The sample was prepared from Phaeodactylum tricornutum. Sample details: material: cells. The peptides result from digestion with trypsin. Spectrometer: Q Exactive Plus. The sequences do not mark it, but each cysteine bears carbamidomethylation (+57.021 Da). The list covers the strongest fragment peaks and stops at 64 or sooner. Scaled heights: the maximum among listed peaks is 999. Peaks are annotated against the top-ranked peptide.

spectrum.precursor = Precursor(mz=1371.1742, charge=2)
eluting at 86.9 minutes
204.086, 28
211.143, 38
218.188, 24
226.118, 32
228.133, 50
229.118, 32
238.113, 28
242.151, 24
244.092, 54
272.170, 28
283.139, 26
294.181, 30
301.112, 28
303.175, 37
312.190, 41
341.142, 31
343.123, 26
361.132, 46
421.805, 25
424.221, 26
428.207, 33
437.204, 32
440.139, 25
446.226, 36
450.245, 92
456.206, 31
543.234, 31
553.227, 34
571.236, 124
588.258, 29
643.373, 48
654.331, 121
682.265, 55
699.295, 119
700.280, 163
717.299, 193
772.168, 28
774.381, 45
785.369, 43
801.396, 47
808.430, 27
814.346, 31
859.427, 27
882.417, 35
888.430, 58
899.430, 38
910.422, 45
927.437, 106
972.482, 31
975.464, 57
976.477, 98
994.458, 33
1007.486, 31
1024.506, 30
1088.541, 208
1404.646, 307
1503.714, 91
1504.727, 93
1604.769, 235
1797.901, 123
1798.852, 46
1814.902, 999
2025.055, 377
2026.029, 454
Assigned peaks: y_2 +QR at 303.175 | y_3 +F at 450.245 | y_5 +GF at 654.331 | y_6 +F at 801.396 | y_7 +S at 888.430 | y_8 +S at 975.464 | y_9 +L at 1088.541 | y_12 +SND at 1404.646 | y_13 +V at 1503.714 | y_14 +T at 1604.769 | y_15^2 +L at 859.427 | y_16 +P at 1814.902 | y_18 +PI at 2025.055 | b_4 at 361.132 | b_6 +LN at 588.258 | b_7 +E at 717.299 | b_8 +P at 814.346 | b_9 +I at 927.437 | y_16-NH3^2 at 899.430 | b_4-H2O at 343.123 | b_5-H2O at 456.206 | b_6-NH3 at 571.236 | b_7-H2O at 699.295 | b_7-NH3 at 700.280 | b_9-NH3 at 910.422 | internal PI at 211.143 | internal LN at 228.133 | internal DL at 229.118 | internal NE at 244.092 | internal PLT-H2O at 294.181 | internal PLT at 312.190 | internal NEP at 341.142 | y_13 isotope at 1504.727
Proposed peptide: TGSDLNEPIPLTVSNDLSSFGFFQR [99%]
PTMs: none
Molecular formula: C122H185N31O41
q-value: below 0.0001
Protein: Uncharacterized protein (SybF, B7G495)
Location: 11-35
Organism: Phaeodactylum tricornutum
Measured neutral mass: 2740.334 Da
Order taken from the database: T1-D4, L5-N6, S14-D16, G21-F22, Q24-R25